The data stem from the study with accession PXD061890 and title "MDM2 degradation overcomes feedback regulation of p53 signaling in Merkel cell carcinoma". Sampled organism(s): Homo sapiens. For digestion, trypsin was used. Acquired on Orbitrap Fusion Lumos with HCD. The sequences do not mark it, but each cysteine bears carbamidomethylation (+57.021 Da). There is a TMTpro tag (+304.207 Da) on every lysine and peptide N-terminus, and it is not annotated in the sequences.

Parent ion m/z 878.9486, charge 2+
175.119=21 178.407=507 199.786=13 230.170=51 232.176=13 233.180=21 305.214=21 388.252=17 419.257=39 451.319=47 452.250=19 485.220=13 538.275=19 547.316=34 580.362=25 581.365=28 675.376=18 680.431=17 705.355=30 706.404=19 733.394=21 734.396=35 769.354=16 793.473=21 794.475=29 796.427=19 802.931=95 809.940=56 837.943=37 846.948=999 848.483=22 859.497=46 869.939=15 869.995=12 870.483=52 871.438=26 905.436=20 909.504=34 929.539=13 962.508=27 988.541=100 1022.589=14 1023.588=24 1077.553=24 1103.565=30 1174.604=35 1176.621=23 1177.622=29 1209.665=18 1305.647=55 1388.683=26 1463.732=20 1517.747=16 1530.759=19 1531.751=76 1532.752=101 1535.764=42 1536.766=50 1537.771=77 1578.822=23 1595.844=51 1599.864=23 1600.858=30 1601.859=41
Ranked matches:
#1 M[+15.9949]MADEALGSGLVSR (confidence 0.90)
PTMs: oxidation on M1 | Molecular formula: C66[13C]7H126N18[15N]2O25S2 | Monoisotopic mass: 1755.8820 Da | Precursor mass error: +0.4 ppm | Bond coverage: 7 of 13 | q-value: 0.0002 | Source protein: Delta(3,5)-Delta(2,4)-dienoyl-CoA isomerase, mitochondrial (ECH1, Q13011) | Protein positions: 232-245 | Organism: Homo sapiens | Precursor neutral mass: 1755.883 Da | Order not shown by the fragments: A6-L7, G8-S13
Fragment ions: 175.119 (y1); 675.376 (y7); 859.497 (y9); 988.541 (y10); 1103.565 (y11); 1174.604 (y12); 1305.647 (y13); 452.250 (b1); 769.354 (b4); 705.355 (b4-CH4SO); 905.436 (b6-CH4SO); 846.948 (precursor-CH4SO^2+); 869.939 (precursor-H2O^2+); 305.214 (cleaved tag)